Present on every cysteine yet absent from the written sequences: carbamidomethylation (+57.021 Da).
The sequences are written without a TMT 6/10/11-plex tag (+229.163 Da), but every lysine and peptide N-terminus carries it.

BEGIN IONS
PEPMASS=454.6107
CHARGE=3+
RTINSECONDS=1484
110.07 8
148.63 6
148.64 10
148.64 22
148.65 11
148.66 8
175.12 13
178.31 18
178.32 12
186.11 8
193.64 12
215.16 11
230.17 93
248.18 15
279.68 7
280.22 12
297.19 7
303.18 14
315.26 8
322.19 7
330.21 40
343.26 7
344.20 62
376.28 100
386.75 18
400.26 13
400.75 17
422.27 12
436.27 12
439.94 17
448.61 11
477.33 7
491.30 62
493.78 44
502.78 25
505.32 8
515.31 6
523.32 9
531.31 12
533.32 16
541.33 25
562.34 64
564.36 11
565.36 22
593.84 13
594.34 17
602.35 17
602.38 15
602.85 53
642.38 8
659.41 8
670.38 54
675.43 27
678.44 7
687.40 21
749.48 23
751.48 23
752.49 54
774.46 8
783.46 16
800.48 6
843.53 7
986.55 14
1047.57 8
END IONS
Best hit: RATELADK
P(correct): 0.99
Modifications: only the fixed ones; Formula: C53[13C]8H106N14[15N]2O18; Matched intensity: 50%; Cleavages seen: 6 of 7; Precursor neutral mass: 1360.810 Da; Order taken from the database: A2-T3
Labelled peaks:
| m/z | ion |
|---|---|
| 193.64 | b1²⁺ |
| 230.17 | whole tag |
| 279.68 | b3²⁺ |
| 344.20 | b4²⁺ |
| 376.28 | y1 |
| 400.75 | b5²⁺ |
| 436.27 | b6²⁺ |
| 448.61 | precursor-H2O³⁺ |
| 491.30 | y2 |
| 493.78 | b7²⁺ |
| 541.33 | b3-NH3 |
| 562.34 | y3 |
| 659.41 | a4 |
| 670.38 | b4-NH3 |
| 675.43 | y4 |
| 687.40 | b4 |
| 783.46 | b5-NH3 |
| 800.48 | b5 |
| 986.55 | b7 |

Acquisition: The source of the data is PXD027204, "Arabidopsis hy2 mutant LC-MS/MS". Sample species: Arabidopsis thaliana. The sample: strain: Col-4; material: seedlings; genotype: wild type; medium: half-strength Murashige and Skoog, 1% sucrose, agar; fraction: 5. Enzyme: trypsin. Acquisition: HCD on Orbitrap Fusion Lumos.